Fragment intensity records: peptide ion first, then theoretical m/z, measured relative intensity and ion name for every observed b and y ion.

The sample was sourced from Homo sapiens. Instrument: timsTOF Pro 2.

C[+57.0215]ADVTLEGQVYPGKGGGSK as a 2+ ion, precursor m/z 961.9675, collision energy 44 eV
{347.10, 13} <b3>
{547.22, 100} <b5>
{687.38, 27} <y8>
{850.44, 46} <y9>
{949.51, 22} <y10>
{1073.49, 55} <b10>
{1134.59, 23} <y12>

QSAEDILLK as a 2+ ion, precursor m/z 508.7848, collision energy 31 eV
{260.20, 35} <y2>
{373.28, 98} <y3>
{486.36, 53} <y4>
{531.20, 100} <b5>
{601.39, 32} <y5>
{644.29, 48} <b6>
{730.43, 92} <y6>
{801.47, 82} <y7>

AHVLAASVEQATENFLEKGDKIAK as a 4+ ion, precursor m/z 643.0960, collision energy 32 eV
{209.10, 57} <b2>
{308.17, 64} <b3>
{375.22, 21} <b8²⁺>
{421.26, 100} <b4>
{439.74, 62} <b9²⁺>
{444.76, 26} <y8²⁺>
{459.33, 29} <y4>
{492.29, 59} <b5>
{501.30, 39} <y9²⁺>
{563.33, 80} <b6>
{574.36, 17} <y5>
{631.38, 29} <y6>
{631.86, 32} <y11²⁺>
{650.36, 57} <b7>
{711.35, 8} <b14²⁺>
{746.90, 26} <y13²⁺>
{749.43, 8} <b8>
{759.47, 9} <y7>
{782.42, 36} <y14²⁺>
{846.45, 41} <y15²⁺>
{878.47, 9} <b9>
{888.51, 17} <y8>
{1001.60, 40} <y9>
{1148.67, 48} <y10>
{1262.71, 16} <y11>
{1492.80, 8} <y13>
{1691.90, 7} <y15>

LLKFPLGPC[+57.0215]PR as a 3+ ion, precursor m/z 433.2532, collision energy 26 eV
{265.13, 22} <y4²⁺>
{355.27, 100} <b3>
{398.71, 31} <y7²⁺>
{432.20, 54} <y3>
{502.34, 57} <b4>
{529.26, 80} <y4>
{562.32, 66} <b10²⁺>
{586.28, 38} <y5>
{599.39, 12} <b5>
{699.36, 47} <y6>
{796.41, 25} <y7>
{943.48, 37} <y8>

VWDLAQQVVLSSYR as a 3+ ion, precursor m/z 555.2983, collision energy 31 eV
{401.18, 20} <b3>
{425.21, 100} <y3>
{512.25, 87} <y4>
{514.27, 19} <b4>
{585.30, 45} <b5>
{625.33, 51} <y5>
{713.36, 83} <b6>
{724.40, 79} <y6>
{823.47, 10} <y7>
{841.42, 9} <b7>
{1079.58, 21} <y9>
{1378.73, 26} <y12>

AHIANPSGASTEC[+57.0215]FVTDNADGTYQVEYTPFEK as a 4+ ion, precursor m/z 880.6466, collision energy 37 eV
{410.21, 44} <b9²⁺>
{506.75, 61} <y8²⁺>
{507.27, 51} <b5>
{520.28, 100} <y4>
{568.77, 64} <b12²⁺>
{621.32, 14} <y5>
{648.79, 66} <b13²⁺>
{652.31, 31} <y10²⁺>
{691.35, 29} <b7>
{722.32, 36} <b14²⁺>
{748.37, 34} <b8>
{784.39, 54} <y6>
{881.40, 41} <y15²⁺>
{913.43, 57} <y7>
{989.44, 30} <y17²⁺>
{1007.49, 14} <b11>
{1012.50, 40} <y8>
{1108.98, 81} <b22²⁺>
{1112.51, 37} <y19²⁺>
{1136.53, 14} <b12>
{1254.54, 49} <b24²⁺>
{1296.56, 40} <b13>
{1303.62, 57} <y10>
{1404.67, 71} <y11>